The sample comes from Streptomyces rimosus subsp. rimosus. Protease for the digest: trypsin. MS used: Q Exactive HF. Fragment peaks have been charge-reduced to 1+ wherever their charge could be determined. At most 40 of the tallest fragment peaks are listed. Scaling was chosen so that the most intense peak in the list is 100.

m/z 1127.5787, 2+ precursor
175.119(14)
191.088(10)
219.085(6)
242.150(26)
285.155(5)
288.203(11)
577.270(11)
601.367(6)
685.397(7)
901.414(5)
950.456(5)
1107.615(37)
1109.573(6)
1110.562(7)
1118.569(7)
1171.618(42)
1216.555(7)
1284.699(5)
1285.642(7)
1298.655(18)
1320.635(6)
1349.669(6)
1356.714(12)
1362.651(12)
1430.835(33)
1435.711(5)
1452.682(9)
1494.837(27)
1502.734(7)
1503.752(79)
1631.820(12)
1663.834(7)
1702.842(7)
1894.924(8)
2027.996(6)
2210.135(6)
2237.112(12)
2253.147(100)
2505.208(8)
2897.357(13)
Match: VAAAGC(+57.02)ETPIIPEIM(+15.99)PVTNVR, 0.90
Bond coverage: 6 of 20
Source protein: Methylenetetrahydrofolate reductase (metF, A0ABY3Z870)
Residues: 207-227
Species: Streptomyces rimosus
Residues whose order the peaks leave open: V1-A3, A4-T8, P9-I10, P12-M15, P16-V20
Interpreted peaks: y1 175.119, y6 685.397, y10 1171.618, y11 1284.699, y13 1494.837, b3 242.150, y10-CH4SO 1107.615, y13-CH4SO 1430.835, prec-H2O++ 1118.569